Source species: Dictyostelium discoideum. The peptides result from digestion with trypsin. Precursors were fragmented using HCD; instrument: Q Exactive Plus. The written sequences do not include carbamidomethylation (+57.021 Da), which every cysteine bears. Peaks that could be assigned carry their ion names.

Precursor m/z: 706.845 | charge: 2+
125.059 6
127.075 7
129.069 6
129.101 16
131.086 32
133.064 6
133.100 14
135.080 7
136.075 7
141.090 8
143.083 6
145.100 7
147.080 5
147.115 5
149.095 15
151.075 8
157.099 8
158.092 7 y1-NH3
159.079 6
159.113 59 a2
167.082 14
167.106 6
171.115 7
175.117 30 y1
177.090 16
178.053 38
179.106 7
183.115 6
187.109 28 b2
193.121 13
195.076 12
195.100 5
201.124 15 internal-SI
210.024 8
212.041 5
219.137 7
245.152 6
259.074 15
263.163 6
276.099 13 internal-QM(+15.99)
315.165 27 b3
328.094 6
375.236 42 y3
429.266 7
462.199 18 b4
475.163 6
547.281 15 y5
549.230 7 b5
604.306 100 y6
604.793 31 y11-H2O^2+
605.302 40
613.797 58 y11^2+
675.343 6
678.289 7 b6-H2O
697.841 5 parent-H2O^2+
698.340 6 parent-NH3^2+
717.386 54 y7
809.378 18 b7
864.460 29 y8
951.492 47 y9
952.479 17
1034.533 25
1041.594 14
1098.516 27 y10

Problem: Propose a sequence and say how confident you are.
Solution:
1. SVQM(+15.99)SFIGGDSIR - 0.99

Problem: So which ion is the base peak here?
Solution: At m/z 604.306: y6, corresponding to the last 6 residues (GGDSIR), charge 1+.

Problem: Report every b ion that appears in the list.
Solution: b2, b3, b4, b5 and b7.